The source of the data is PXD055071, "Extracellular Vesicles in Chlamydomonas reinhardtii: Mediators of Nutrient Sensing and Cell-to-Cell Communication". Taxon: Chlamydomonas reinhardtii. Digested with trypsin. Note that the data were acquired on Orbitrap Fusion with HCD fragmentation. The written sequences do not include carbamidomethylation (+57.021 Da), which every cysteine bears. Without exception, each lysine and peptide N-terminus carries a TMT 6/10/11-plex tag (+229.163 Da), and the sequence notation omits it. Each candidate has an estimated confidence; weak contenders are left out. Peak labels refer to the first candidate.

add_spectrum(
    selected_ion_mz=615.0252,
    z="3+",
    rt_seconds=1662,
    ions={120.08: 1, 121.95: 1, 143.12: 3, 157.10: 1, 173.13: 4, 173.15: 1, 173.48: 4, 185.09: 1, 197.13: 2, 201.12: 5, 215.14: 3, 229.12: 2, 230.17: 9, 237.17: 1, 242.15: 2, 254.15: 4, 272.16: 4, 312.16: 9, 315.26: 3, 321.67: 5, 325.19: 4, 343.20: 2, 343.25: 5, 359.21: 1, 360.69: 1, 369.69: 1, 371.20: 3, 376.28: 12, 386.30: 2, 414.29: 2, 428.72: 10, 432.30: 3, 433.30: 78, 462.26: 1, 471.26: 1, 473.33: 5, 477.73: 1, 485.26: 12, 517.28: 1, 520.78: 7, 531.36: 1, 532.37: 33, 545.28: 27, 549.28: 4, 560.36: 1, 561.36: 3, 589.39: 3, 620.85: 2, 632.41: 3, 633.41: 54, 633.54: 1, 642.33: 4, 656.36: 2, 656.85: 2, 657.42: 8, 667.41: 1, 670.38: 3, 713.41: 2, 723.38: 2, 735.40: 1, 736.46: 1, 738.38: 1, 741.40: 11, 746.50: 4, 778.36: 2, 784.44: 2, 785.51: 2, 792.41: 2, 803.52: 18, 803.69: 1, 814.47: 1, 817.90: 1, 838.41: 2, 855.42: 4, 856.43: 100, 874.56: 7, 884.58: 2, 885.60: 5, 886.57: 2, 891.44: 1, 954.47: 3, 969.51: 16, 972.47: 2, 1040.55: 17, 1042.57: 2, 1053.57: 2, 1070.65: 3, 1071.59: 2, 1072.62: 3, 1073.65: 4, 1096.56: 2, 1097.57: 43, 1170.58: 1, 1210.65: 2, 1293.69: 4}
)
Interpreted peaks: 376.28 y1 +K | 433.30 y2 +G | 532.37 y3 +V | 633.41 y4 +T | 746.50 y5 +I | 803.52 y6 +G | 874.56 y7 +A | 359.21 b1 +E | 545.28 b3 +GE | 642.33 b4 +P | 741.40 b5 +V | 856.43 b6 +D | 969.51 b7 +I | 1040.55 b8 +A | 1097.57 b9 +G | 1210.65 b10 +I | 785.51 y6-H2O | 838.41 b6-H2O | 1293.69 b11-H2O | 517.28 a3 | 713.41 a5 | 157.10 int. VG | 173.13 int. TV-CO | 197.13 int. PV | 201.12 int. TV | 215.14 int. IT | 229.12 int. DI | 242.15 int. IAG | 254.15 int. GIT-H2O | 272.16 int. GIT | 312.16 int. PVD | 343.20 int. AGIT | 230.17 cleaved tag
Putative IDs: {"EGEPVDIAGITVGK": 0.99}
Modifications: only the fixed ones
Elemental formula: C76[13C]8H141N17[15N]2O26
Precursor error: +1.8 ppm
Intensity explained: 75%
Cleavages seen: 12 of 13
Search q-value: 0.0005
Source protein: Large ribosomal subunit protein uL3c (CHLRE_48g761197v5, A8JE35)
Protein positions: 150-163
Order taken from the database: G2-E3